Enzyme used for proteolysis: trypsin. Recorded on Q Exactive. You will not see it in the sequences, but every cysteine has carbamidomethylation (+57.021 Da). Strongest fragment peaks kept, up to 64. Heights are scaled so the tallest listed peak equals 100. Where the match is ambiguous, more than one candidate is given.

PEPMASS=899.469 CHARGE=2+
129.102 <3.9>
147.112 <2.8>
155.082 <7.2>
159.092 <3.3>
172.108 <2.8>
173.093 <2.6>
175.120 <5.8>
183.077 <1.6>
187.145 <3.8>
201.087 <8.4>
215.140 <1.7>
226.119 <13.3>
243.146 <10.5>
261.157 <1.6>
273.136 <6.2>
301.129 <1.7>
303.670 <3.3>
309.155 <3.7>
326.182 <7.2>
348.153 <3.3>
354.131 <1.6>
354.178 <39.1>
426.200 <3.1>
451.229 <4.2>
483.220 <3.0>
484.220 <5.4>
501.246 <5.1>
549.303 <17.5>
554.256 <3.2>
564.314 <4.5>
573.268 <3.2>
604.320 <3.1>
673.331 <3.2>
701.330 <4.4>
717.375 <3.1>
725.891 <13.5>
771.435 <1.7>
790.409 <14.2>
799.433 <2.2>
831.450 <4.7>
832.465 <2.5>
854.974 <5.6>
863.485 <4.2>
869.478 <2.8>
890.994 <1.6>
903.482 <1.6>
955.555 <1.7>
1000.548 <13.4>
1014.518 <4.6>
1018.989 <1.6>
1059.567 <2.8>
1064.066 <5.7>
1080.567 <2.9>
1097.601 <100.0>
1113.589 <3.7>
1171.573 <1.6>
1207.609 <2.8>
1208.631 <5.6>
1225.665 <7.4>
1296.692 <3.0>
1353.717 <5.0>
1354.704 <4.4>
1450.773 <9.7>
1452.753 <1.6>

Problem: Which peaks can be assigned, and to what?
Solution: 175.120 (y1) | 451.229 (y3) | 564.314 (y4) | 790.409 (y6) | 1000.548 (y8) | 1097.601 (y9) | 549.303 (y9++) | 1225.665 (y10) | 1296.692 (y11) | 1353.717 (y12) | 1450.773 (y13) | 725.891 (y13++) | 799.433 (y14++) | 201.087 (b2) | 348.153 (b3) | 573.268 (b6) | 701.330 (b7) | 1080.567 (y9-NH3) | 1208.631 (y10-NH3) | 604.320 (y10-H2O++) | 717.375 (y13-NH3++) | 183.077 (b2-H2O) | 484.220 (b5-H2O) | 173.093 (a2) | 673.331 (a7) | 155.082 (internal PG) | 226.119 (internal QP) | 354.178 (internal PGAQ)

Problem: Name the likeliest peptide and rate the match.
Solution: EAFPGAQPPLPELFER
Assignment confidence: firm, 99%
Also possible: -

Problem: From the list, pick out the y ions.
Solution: y1, y3, y4, y6, y8, y9, y10, y11, y12, y13 and y14.